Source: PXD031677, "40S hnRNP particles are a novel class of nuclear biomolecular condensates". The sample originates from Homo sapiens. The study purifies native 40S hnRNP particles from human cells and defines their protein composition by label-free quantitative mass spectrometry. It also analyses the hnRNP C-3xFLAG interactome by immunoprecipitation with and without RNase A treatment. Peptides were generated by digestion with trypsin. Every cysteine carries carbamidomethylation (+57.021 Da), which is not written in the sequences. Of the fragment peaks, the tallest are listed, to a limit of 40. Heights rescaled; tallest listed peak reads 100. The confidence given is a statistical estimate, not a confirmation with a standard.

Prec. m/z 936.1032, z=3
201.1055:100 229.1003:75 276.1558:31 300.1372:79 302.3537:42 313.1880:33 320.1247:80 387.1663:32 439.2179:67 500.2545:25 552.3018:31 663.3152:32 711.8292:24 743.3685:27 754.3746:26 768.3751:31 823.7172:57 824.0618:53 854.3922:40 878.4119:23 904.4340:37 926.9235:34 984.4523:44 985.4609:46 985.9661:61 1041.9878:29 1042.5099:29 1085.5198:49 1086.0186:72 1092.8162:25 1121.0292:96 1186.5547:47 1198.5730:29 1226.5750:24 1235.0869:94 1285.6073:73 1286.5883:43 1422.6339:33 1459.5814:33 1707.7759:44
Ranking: {"SSYPMASLYVGDLHSDVTEAMLYEK": "99%"}
PTMs: none
Mass error: +0.0 ppm
Matched intensity: 76%
Bonds covered: 16 of 24
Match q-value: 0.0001
From protein: Polyadenylate-binding protein 4 (PABPC4, Q13310)
Position in protein: 6-30
Peptide ends: one end was not made by the enzyme
Order taken from the database: S1-Y3, Y9-V10, G11-D12, D16-V17, T18-E19, A20-M21, E24-K25
Peak annotations:
- 201.11: int PM-CO
- 229.10: int PM
- 276.16: y(2)
- 300.14: int PMA
- 320.12: b(3)-H2O
- 387.17: int PMAS
- 439.22: y(3)
- 500.25: int PMASL
- 552.30: y(4)
- 663.32: int PMASLY
- 711.83: y(12)^2
- 754.37: y(6)
- 768.38: y(13)^2
- 854.39: y(15)^2
- 984.45: y(8)
- 985.46: y(17)^2
- 985.97: y(17)^2 13C
- 1041.99: y(18)^2
- 1085.52: y(19)^2
- 1086.02: y(19)^2 13C
- 1121.03: y(20)^2
- 1186.55: y(21)^2
- 1198.57: y(10)
- 1226.58: y(22)-NH3^2
- 1235.09: y(22)^2
- 1285.61: y(11)
- 1422.63: y(12)
- 1707.78: y(15)